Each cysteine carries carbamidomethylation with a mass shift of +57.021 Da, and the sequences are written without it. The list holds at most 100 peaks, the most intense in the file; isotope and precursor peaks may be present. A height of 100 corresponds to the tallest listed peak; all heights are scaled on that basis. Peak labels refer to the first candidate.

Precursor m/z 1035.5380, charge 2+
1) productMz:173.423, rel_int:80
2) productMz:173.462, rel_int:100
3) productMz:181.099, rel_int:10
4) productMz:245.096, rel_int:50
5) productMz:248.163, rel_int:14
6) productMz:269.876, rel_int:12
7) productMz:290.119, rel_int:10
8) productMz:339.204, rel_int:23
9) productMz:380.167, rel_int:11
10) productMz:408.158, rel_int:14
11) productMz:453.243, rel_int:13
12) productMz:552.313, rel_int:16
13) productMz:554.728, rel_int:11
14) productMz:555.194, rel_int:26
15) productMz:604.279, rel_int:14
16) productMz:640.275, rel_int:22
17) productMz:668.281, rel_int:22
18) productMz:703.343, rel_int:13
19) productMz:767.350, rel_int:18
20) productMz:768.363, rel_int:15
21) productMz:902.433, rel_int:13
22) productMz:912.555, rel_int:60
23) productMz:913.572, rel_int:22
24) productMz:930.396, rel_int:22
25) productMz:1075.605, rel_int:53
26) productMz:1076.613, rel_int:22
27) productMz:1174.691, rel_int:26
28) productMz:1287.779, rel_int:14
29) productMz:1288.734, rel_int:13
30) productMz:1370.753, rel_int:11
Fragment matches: 912.555 (y8); 555.194 (int(PM[Oxidation]YM[Oxidation])); 1174.691 (y10); 339.204 (int(PLQ)); 668.281 (int(PM[Oxidation]YM[Oxidation]I)); 767.350 (int(PM[Oxidation]YM[Oxidation]IV)); 248.163 (y2); 1287.779 (y11)
Top candidate: DIPM[Oxidation]YM[Oxidation]IVYPLQNVITK
Est. probability: 0.90
Cleavages seen: 4 of 16; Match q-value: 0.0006; From protein: ABC transporter, substrate-binding protein, family 5 (oppA3, D5RBV3); Location: 472-488; Species: Fusobacterium nucleatum; Order not shown by the fragments: D1-M6, V8-Y9, P10-I15, T16-K17

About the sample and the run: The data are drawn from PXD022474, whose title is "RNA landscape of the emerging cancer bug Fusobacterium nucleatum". Species: Fusobacterium nucleatum subsp. nucleatum ATCC 23726. Conditions of this sample: strain: ATCC 23726. Proteins were cut into peptides with trypsin. Recorded with HCD fragmentation (instrument: Orbitrap Fusion).